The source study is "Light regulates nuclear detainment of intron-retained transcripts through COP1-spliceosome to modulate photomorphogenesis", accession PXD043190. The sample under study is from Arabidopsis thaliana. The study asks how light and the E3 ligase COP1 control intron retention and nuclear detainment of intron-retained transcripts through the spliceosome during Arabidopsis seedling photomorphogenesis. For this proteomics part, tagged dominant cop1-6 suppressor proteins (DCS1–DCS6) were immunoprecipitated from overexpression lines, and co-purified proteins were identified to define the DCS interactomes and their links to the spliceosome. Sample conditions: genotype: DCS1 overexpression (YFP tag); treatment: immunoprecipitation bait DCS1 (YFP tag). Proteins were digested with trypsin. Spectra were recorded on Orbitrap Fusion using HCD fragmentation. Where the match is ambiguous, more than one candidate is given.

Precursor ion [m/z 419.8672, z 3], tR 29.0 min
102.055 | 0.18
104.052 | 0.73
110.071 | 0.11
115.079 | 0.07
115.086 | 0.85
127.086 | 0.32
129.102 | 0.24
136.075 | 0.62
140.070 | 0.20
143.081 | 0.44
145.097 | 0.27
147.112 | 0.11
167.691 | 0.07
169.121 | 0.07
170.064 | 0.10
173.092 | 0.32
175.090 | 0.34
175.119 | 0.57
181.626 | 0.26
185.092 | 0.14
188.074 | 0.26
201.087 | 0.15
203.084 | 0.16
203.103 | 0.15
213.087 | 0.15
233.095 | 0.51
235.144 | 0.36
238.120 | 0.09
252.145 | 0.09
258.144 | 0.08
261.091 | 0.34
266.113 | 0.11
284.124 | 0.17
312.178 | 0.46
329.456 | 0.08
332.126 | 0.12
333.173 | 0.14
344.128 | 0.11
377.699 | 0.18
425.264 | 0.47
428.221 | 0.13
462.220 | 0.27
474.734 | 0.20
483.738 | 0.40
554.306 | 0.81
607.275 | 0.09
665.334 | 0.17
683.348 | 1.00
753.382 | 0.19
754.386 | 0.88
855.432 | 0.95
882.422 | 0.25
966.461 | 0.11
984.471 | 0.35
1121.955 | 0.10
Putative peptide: AAMETAEELHR
Confidence in the match: 99%
PTMs: none | Calculated monoisotopic mass: 1256.5819 Da | Mass error: -1.7 ppm | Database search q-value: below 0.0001 | Order not shown by the fragments: none
Annotated peaks: {"y5+": 683.348, "y7+": 855.432, "y6+": 754.386, "a2+": 115.086, "y4+": 554.306, "imm. M": 104.052, "y1+": 175.119, "internal ME-CO": 233.095, "y3+": 425.264, "y2+": 312.178, "b2+": 143.081, "y8-H2O++": 483.738, "y8+": 984.471, "internal ME": 261.091, "internal AM-CO": 175.090, "internal TA": 173.092, "internal TA-CO": 145.097, "imm. E": 102.055, "y6++": 377.699, "y5-H2O+": 665.334, "internal AM": 203.084, "internal AE": 201.087, "y5-H2O++": 333.173, "y7++": 428.221, "internal AME": 332.126, "y8-H2O+": 966.461, "imm. H": 110.071}